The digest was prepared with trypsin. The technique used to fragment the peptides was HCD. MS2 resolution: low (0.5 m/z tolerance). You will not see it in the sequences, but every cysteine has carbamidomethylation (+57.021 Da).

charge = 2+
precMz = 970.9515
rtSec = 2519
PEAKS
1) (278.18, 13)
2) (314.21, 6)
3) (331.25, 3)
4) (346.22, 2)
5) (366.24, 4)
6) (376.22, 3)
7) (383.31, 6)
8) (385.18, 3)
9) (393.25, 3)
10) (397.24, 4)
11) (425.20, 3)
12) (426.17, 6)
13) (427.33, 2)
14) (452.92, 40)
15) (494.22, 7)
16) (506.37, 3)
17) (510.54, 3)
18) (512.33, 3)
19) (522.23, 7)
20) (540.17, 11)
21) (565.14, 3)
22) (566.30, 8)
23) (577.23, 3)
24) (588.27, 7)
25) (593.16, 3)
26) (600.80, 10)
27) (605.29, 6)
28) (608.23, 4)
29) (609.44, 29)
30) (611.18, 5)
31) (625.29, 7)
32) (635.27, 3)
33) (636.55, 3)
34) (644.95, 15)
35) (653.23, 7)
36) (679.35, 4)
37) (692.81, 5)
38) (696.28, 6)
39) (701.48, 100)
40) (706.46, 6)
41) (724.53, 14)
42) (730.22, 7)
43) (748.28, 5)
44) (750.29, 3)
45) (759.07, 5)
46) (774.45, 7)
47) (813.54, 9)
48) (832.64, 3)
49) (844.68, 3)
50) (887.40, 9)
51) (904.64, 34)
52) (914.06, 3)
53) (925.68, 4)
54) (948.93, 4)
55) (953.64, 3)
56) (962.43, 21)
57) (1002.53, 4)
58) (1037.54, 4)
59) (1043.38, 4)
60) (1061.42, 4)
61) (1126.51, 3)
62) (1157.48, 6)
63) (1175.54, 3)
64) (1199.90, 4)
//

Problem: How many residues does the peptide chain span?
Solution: Peptide length = 17 residues.

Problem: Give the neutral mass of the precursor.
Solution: The value is 1939.888 Da, the product of (m/z − 1.00728) and 2.

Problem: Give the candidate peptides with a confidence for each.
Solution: GGYFDLAPTDLGENCRR
Conf.: 0.99

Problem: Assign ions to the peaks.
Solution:
278.18	b3+
314.21	y2-NH3+
331.25	y2+
397.24	a4+
425.20	b4+
512.33	a5+
522.23	b5-H2O+
540.17	b5+
588.27	y4-NH3+
605.29	y4+
609.44	y10++
625.29	a6+
635.27	b6-H2O+
644.95	y11++
653.23	b6+
701.48	y12++
706.46	b7-H2O+
724.53	b7+
774.45	y6-NH3+
887.40	y7-NH3+
904.64	y7+
1002.53	y8-NH3+
1037.54	b10+

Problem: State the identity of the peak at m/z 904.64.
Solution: The signal at m/z 904.64 corresponds to y7+, namely the last 7 residues (LGENCRR), charge 1+.

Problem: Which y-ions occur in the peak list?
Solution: y2, y4, y7, y10, y11 and y12.